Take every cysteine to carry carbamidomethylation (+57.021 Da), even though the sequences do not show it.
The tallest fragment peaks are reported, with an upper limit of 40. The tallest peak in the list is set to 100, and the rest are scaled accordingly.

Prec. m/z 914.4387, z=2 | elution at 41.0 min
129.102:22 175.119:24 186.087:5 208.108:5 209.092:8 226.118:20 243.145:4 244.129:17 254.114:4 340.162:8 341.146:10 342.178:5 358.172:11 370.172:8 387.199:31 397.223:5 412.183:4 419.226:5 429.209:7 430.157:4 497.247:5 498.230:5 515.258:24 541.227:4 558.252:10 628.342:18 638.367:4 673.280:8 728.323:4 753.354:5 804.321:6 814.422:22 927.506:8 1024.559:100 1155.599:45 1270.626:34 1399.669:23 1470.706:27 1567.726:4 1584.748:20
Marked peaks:
y1	175.119
y3	387.199
y4	515.258
y5	628.342
y6	814.422
y7	927.506
y8	1024.559
y9	1155.599
y10	1270.626
y11	1399.669
y12	1470.706
y13	1584.748
b2	244.129
b3	358.172
b4	429.209
b5	558.252
b6	673.280
b7	804.321
y3-17	370.172
y4-18	497.247
y4-17	498.230
y13-17	1567.726
b2-18	226.118
b3-18	340.162
b3-17	341.146
b4-17	412.183
b5-17	541.227
internal NA	186.087
internal KN	243.145
internal PLW	397.223
internal NAED	430.157
internal PLWIQ	638.367
Peptide call: DKNAEDMPLWIQPDR [0.99]
Chemical formula: C79H122N22O26S | Calculated mass: 1826.8621 Da | Mass error: +0.4 ppm | Share of listed intensity explained: 90% | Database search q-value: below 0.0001 | Measured neutral mass: 1826.863 Da | Residues whose order the peaks leave open: D1-K2, P13-D14

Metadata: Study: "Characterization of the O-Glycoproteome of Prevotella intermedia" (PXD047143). The sample is from Prevotella intermedia ATCC 25611 = DSM 20706. Prevotella intermedia was fractionated into membrane, soluble, detergent-extracted inner membrane and outer membrane vesicle samples to characterise its O-glycoproteome. Some membrane and vesicle samples were partially deglycosylated with trifluoromethanesulfonic acid. Proteins were separated by SDS-PAGE into 12 gel segments, digested and analysed by LC-MS/MS. The sample: strain: ATCC 25611. Enzyme: trypsin. Recorded on Orbitrap Fusion Lumos.